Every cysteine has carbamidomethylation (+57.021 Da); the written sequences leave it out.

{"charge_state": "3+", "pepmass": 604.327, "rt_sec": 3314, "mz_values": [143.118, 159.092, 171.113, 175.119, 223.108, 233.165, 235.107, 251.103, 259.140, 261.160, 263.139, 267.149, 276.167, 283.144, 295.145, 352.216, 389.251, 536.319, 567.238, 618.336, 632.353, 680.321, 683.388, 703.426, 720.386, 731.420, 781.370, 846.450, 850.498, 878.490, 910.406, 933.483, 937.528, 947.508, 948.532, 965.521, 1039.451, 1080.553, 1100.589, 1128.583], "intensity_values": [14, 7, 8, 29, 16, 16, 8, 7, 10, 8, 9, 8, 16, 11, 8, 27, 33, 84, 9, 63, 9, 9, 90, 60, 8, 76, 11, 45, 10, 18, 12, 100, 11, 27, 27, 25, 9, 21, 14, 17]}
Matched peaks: 175.12: y1 +R | 276.17: y2 +T | 389.25: y3 +L | 536.32: y4 +F | 683.39: y5 +F | 846.45: y6 +Y | 933.48: y7 +S | 1080.55: y8 +F | 618.34: b5 | 731.42: b6 +I | 878.49: b7 +F | 965.52: b8 +S | 1128.58: b9 +Y | 259.14: y2-NH3 | 947.51: b8-H2O | 703.43: a6 | 850.50: a7 | 937.53: a8 | 1100.59: a9 | 223.11: internal SY-CO | 233.17: internal IF-CO | 235.11: internal FS | 251.10: internal SY | 261.16: internal IF | 267.15: internal FF-CO | 295.15: internal FF
ID: VFRTNIFSYFFLTR
Assignment confidence: confident
Modifications: none
Matched intensity: 83%
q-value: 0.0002
Residues whose order the peaks leave open: V1-N5

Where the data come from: Species sampled: Arabidopsis thaliana. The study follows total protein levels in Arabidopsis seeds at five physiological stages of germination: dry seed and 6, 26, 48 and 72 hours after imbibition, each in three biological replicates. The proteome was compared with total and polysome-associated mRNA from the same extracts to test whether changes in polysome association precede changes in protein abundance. Freeze-dried seeds extracted in Tris/sucrose/KCl/MgCl2 buffer with cycloheximide and chloramphenicol; chloroform/methanol precipitation; tryptic digest; Oasis HLB SPE cleanup; nanoAcquity 2-D UPLC coupled to Q Exactive HF. Experimental condition: strain: Columbia-0; material: germinating seeds; genotype: wild type; extract: total protein, chloroform/methanol precipitation, tryptic digest. The protein sample was treated with trypsin for digestion. Fragmentation by HCD; spectra measured on Q Exactive HF.